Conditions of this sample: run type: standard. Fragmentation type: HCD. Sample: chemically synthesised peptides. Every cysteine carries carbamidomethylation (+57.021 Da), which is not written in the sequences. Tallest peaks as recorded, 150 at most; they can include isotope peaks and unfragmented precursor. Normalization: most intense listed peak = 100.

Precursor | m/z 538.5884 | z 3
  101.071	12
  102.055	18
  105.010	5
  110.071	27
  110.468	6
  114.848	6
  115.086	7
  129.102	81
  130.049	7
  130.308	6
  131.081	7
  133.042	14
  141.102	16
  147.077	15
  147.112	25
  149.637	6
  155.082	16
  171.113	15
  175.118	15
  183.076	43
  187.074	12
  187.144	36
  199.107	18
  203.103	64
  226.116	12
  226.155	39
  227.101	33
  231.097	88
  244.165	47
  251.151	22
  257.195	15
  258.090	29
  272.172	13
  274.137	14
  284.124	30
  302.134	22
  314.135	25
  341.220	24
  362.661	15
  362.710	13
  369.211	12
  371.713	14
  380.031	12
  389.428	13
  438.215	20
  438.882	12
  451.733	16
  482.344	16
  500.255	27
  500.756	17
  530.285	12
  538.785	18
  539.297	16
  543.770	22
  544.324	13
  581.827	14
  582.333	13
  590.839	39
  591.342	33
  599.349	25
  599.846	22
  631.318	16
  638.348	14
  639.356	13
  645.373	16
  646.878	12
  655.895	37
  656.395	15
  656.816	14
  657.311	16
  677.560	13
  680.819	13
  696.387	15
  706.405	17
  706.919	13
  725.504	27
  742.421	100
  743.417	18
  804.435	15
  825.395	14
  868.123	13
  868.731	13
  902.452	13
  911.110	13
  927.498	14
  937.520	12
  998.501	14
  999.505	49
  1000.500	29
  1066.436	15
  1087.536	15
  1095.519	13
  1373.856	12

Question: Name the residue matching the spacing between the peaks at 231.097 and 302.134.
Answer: Between the peaks lies a gap of 71.037, matching alanine (A), for which the residue mass is 71.037.

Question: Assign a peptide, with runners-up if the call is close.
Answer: TEAPESPCPTGSKPR
Confidence: high, 90%

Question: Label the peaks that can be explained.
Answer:
102.06 imm(E)
133.04 imm(C(cam))
175.12 y1
203.10 a2
231.10 b2
272.17 y2
274.14 a3
284.12 b3-H2O
302.13 b3
314.14 internal PES
362.71 y7-H2O^2
371.71 y7^2
438.22 y12^3
451.73 y8^2
500.26 y9^2
500.76 y9^2 13C
543.77 y10^2
544.32 y5
645.37 y6
656.82 y12^2
657.31 y12^2 13C
742.42 y7
902.45 y8
999.51 y9
1000.50 y9 13C